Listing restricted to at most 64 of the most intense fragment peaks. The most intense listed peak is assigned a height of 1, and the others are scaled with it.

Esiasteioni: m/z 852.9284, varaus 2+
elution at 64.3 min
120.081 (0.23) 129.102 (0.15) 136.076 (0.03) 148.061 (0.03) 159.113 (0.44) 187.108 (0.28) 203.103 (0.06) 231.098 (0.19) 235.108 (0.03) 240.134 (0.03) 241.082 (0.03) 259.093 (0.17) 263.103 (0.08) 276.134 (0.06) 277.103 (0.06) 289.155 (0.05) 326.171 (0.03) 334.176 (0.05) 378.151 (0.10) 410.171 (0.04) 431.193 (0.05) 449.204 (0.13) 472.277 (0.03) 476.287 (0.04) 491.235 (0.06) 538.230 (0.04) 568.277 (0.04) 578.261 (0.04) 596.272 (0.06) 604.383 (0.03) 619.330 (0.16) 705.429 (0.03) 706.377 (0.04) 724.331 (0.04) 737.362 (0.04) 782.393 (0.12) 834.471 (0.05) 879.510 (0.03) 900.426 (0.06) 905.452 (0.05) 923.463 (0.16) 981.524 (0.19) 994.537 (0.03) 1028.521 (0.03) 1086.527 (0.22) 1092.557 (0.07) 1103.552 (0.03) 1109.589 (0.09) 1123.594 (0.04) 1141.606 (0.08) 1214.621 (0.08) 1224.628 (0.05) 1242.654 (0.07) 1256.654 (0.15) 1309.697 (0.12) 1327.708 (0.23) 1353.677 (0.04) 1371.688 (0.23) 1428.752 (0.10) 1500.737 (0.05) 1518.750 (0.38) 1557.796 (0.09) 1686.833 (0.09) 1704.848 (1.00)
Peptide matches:
1. SVFDFQKAYKLTEE, probability 99%
Mods: none
Molecular formula: C79H117N17O25
Theoretical neutral mass: 1703.8407 Da
Explained intensity: 86%
Bond coverage: 11 of 13
Protein: Deoxyribonuclease gamma (DNASE1L3, Q13609)
Precursor neutral mass: 1703.842 Da
Residues whose order the peaks leave open: S1-V2, K7-A8
Matched peaks:
y1	148.06
y2	277.10
y3	378.15
y4	491.24
y5	619.33
y6	782.39
y8	981.52
y9	1109.59
y10	1256.65
y11	1371.69
y12	1518.75
b2	187.11
b3	334.18
b4	449.20
b5	596.27
b6	724.33
b8	923.46
b9	1086.53
b10	1214.62
b11	1327.71
b12	1428.75
b13	1557.80
y2-H2O	259.09
y9-NH3	1092.56
y11-H2O	1353.68
y12-H2O	1500.74
b4-H2O	431.19
b5-H2O	578.26
b8-H2O	905.45
b11-H2O	1309.70
a2	159.11
a5	568.28
parent	1704.85
internal TE-CO	203.10
internal TE	231.10
internal AY	235.11
internal FD	263.10
internal FQ	276.13
internal FDF	410.17
internal KLTE	472.28
internal AYKL	476.29
internal FDFQ	538.23
immonium F	120.08
immonium Y	136.08

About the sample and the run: Species listed for the study: Homo sapiens and Human immunodeficiency virus 1. Conditions of this sample: strain: CD4.221-C*12:02; material: B lymphoblastoid cells; treatment: HIV-1 NL4-3 PolV472A infection; genotype: virus Pol V472A mutant; time: 3 days post infection; extract: HLA class I peptides (W6/32 immunoprecipitation); fraction: even fraction pool. No protease was used to prepare these peptides. Mass spectrometer used: Q Exactive HF.